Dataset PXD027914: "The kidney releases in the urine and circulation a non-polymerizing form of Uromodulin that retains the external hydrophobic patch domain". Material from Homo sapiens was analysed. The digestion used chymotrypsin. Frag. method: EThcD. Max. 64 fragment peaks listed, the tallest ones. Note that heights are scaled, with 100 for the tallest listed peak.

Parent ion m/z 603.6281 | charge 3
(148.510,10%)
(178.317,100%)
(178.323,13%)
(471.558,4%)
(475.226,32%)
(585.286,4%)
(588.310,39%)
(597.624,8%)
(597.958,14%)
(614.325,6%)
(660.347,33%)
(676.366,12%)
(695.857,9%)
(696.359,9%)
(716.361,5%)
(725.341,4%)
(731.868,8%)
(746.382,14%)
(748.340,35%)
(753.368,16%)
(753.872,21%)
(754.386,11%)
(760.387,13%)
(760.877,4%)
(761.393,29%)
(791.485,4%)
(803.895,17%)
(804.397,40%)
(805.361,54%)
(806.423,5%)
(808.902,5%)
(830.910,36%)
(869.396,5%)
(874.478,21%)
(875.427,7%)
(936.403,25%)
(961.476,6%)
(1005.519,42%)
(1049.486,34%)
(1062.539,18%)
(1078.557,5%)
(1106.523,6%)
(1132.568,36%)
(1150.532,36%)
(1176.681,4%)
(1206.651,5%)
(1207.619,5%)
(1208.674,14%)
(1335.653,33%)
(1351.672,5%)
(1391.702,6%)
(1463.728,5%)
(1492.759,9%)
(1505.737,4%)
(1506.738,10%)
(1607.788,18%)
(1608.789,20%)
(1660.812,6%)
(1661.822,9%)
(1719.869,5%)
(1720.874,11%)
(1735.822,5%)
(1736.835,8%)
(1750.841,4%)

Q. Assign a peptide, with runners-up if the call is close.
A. EGDRLC[+57.0215]GMLTKLDGPF
Reliability: 95%

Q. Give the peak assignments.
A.
475.226,c4
588.310,c5
597.624,prec-H2O³⁺
597.958,prec-H2O³⁺+i
660.347,z6
676.366,y6
696.359,c12²⁺
746.382,z13²⁺
748.340,c6
753.872,c13²⁺
754.386,y13²⁺
760.387,y7-NH3
761.393,z7
803.895,z14²⁺
805.361,c7
830.910,c15²⁺
874.478,z8
936.403,c8
1005.519,z9
1049.486,c9
1062.539,z10
1078.557,y10
1150.532,c10
1335.653,z12
1351.672,y12
1391.702,c12
1492.759,z13+H
1505.737,c13-H
1506.738,c13
1607.788,z14+H
1608.789,z14+H+i
1660.812,c15
1661.822,y15-H2O

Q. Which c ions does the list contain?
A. c4, c5, c6, c7, c8, c9, c10, c12, c13 and c15.